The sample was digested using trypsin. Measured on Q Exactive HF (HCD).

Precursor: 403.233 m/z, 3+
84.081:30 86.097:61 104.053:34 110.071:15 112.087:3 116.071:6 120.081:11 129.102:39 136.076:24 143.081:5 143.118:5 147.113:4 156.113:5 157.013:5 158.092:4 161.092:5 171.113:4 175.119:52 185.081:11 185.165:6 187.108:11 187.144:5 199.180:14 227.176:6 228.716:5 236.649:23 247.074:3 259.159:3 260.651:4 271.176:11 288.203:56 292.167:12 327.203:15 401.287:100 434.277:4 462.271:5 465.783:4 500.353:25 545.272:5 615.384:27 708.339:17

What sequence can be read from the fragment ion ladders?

The precursor at m/z 403.233 with charge 3+ has a neutral mass of 1206.677 Da.

y ions: C-terminus first, starting mass water plus a proton (19.018):
y1 175.119: +156.101 = R
y2 288.203: +113.084 = L/I
y3 401.287: +113.084 = L/I
y4 500.353: +99.066 = V
y5 615.384: +115.031 = D
Mass difference, last y ion to MH+: 592.30 = a gap (residues unknown)

Take a proton (1.007) as the start and read the b series from the N-terminus:
b2 292.167: +291.160 = a mass that would fit K + Y
b4 462.271: +170.104 = a mass that would fit A + V, or G + L/I
b6 708.339: +246.068 = a mass that would fit D + M

Joining the ladders at b 462.271 and y 615.384: 131.04 = M

Result: [gap 291.160][gap 170.104]MDVLLR, incomplete where a mass is shown. L = Leu or Ile.

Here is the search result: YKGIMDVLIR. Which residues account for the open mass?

YK accounts for the 291.160 gap (calc. 291.158).
GI accounts for the 170.104 gap (calc. 170.106).
The whole peptide comes to 1206.679 Da, against 1206.677 measured.

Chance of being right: 98%
Labelled peaks: 175.119: y1, 288.203: y2, 401.287: y3, 500.353: y4, 615.384: y5, 292.167: b2, 462.271: b4, 708.339: b6, 158.092: y1-NH3, 271.176: y2-NH3, 434.277: a4, 143.118: GI-CO internal, 171.113: GI internal, 199.180: LI-CO internal, 227.176: LI internal, 247.074: MD internal, 84.081: immonium K-NH3, 86.097: immonium L/I, 104.053: immonium M, 112.087: immonium R-NH3, 136.076: immonium Y